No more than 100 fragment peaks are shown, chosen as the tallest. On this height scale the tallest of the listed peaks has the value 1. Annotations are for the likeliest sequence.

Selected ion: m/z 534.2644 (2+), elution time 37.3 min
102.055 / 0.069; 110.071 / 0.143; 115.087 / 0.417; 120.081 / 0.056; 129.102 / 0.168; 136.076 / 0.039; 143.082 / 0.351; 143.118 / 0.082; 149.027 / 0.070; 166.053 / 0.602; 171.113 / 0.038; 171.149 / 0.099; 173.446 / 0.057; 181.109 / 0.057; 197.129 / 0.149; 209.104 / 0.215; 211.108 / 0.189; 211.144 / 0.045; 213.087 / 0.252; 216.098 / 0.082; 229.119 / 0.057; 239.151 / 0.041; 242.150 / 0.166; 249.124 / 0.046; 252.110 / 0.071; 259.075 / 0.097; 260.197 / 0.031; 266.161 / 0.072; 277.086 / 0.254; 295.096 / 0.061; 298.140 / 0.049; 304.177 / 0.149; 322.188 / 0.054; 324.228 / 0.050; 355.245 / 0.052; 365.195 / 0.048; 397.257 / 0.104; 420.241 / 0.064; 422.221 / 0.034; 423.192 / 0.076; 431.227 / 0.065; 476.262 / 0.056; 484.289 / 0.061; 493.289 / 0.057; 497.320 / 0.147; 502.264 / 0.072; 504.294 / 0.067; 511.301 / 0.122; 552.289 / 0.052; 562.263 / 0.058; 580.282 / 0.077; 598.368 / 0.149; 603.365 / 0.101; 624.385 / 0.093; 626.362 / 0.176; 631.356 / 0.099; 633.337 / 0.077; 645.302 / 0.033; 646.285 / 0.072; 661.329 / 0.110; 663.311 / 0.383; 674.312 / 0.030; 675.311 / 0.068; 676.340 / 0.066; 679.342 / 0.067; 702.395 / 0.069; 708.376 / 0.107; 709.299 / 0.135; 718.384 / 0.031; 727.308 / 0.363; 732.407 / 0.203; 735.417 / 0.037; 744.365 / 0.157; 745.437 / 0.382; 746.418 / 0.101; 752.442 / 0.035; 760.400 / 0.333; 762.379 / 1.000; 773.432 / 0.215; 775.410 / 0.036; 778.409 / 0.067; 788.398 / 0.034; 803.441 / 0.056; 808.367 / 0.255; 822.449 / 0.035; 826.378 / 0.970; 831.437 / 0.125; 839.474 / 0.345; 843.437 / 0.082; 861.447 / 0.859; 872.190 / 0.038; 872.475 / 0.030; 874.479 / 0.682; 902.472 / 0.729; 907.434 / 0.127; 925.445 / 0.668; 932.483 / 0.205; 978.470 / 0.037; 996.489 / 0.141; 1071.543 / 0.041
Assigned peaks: [(762.38, "y6-CH4SO"), (826.38, "y6"), (861.45, "y7-CH4SO"), (902.47, "b8"), (874.48, "a8"), (925.45, "y7"), (166.05, "y1"), (115.09, "a2"), (663.31, "y5-CH4SO"), (745.44, "a7"), (727.31, "y5"), (143.08, "b2"), (808.37, "y6-H2O"), (277.09, "y2-H2O"), (773.43, "b7"), (932.48, "y8-CH4SO"), (626.36, "b6"), (242.15, "b3"), (598.37, "a6"), (497.32, "b5"), (996.49, "y8"), (709.30, "y5-H2O"), (907.43, "y7-H2O"), (502.26, "parent-CH4SO^2"), (102.06, "immonium E"), (484.29, "internal VVRE"), (295.10, "y2"), (562.26, "internal REFE"), (120.08, "immonium F"), (355.25, "internal VVR"), (978.47, "y8-H2O")]
First choice: AAVVREFEM(ox)
Probability correct: 99%
Molecular formula: C46H74N12O15S; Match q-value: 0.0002; Protein: FYVE, RhoGEF and PH domain-containing protein 6 (FGD6, Q6ZV73); Location: 991-999; Taxon: Homo sapiens; Observed mass: 1066.514 Da; Residues the ladder does not order: none

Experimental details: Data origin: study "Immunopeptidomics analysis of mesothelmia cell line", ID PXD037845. Organism of origin: Homo sapiens. Measurement was carried out with no protease digestion. Instrument used: Orbitrap Fusion.